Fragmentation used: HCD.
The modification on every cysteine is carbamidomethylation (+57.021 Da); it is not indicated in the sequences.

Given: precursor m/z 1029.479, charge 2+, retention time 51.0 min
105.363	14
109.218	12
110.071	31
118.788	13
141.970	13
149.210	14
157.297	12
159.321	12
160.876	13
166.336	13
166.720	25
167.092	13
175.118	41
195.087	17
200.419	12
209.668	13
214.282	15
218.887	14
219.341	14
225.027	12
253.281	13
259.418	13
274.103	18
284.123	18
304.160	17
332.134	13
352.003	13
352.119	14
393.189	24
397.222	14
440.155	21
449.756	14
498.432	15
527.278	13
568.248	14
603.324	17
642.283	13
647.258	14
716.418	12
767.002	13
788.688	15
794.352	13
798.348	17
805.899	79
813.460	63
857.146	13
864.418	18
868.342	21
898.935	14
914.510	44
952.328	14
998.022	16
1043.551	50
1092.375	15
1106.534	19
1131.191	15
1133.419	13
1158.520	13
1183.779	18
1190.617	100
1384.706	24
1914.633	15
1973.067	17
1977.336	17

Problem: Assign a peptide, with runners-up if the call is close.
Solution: SSSADPEGHFETPIWIER, 0.99

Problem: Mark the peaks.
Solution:
  110.071 immonium H
  167.092 int(GH-CO)
  175.118 y1
  195.087 int(GH)
  274.103 int(SAD)
  284.123 int(ADP)
  304.160 y2
  397.222 int(PIW)
  568.248 int(PEGHF)
  603.324 y4
  805.899 y13²⁺
  813.460 y6
  868.342 b9
  898.935 y15²⁺
  914.510 y7
  1043.551 y8
  1190.617 y9
  1384.706 y11

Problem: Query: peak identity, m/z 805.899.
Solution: The ion y13²⁺ gives the peak at m/z 805.899; it corresponds to the last 13 residues (PEGHFETPIWIER), charge 2+.

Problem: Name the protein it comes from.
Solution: Neutral alpha-glucosidase AB (GANAB, Q14697), residues 874 to 891.